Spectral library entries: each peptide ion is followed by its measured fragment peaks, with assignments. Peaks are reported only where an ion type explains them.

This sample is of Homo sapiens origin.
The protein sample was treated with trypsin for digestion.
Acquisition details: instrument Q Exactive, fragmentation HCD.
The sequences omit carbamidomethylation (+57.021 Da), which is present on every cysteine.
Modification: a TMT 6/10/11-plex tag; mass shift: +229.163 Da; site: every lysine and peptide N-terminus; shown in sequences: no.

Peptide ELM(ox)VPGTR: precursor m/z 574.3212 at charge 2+
158.093 2 y1-17
175.119 9 y1
230.171 7 intact tag
256.130 2 PGT internal
259.140 2 y2-17
331.219 5 a1
359.214 7 b1
413.215 10 y4-17
430.242 5 y4
444.303 4 a2
472.299 5 b2
511.305 2 y5-18
512.283 1 y5-17
529.311 2 y5
542.323 100 prec-64^2+
555.336 11 b3-64
565.318 1 prec-18^2+
612.348 3 y6-64
619.334 4 b3
654.405 10 b4-64
718.403 2 b4
725.432 6 y7-64
808.479 2 b6-64
854.475 3 b6-18
Confidence: 99%

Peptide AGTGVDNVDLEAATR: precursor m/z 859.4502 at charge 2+
112.087 4 imm. R-17
158.092 9 y1-17
173.092 4 AT internal
175.119 38 y1
201.124 4 DL-28 internal
214.119 3 NV internal
229.119 5 DL internal
230.077 7 DN internal
230.170 67 intact tag
243.134 7 LE internal
259.140 18 y2-17
272.124 3 GVD internal
273.213 25 a1
276.167 7 y2
301.208 28 b1
314.171 6 LEA internal
329.146 8 VDN internal
330.177 8 y3-17
330.234 4 a2
347.204 9 y3
358.161 4 DLE internal
358.229 17 b2
401.215 5 y4-17
418.241 54 y4
429.198 3 DLEA internal
431.282 12 a3
444.173 4 DNVD internal
459.278 15 b3
516.299 25 b4
547.284 8 y5
587.373 15 a5
615.368 26 b5
642.358 3 y6-18
643.342 3 y6-17
660.369 100 y6
730.395 49 b6
758.371 3 y7-17
775.396 10 y7
816.443 3 a7
844.438 34 b7
850.446 11 prec-18^2+
874.464 6 y8
915.511 6 a8
943.506 11 b8
971.481 7 y9-17
988.507 50 y9
1040.522 3 b9-18
1041.507 4 b9-17
1058.534 54 b9
1086.507 3 y10-17
1103.534 12 y10
1171.616 7 b10
1202.603 4 y11
1259.624 12 y12
1300.660 9 b11
1360.672 6 y13
1371.697 4 b12
1417.693 15 y14
Confidence: 99%

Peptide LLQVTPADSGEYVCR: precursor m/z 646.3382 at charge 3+
101.071 7 imm. Q
133.043 4 imm. C(cam)
136.075 11 imm. Y
141.102 10 PA-28 internal
158.092 4 y1-17
169.097 8 PA internal
175.119 25 y1
187.072 4 AD internal
201.123 4 VT internal
230.170 28 intact tag
242.150 4 LQ internal
274.103 4 ADS internal
284.124 23 PAD internal
315.259 9 a1
318.123 8 y2-17
335.150 9 y2
343.254 25 b1
385.171 4 TPAD internal
417.190 8 y3-17
428.345 4 a2
434.218 4 y3
437.167 4 SGEY internal
456.339 43 b2
556.403 12 a3
557.220 6 PADSGE internal
584.398 100 b3
597.281 15 y4
655.473 7 a4
683.466 41 b4
766.503 9 b5-18
783.345 18 y6
784.514 21 b5
870.378 42 y7
967.392 4 y8-18
985.405 27 y8
1056.442 17 y9
1135.481 4 y10-18
1153.494 53 y10
Confidence: 99%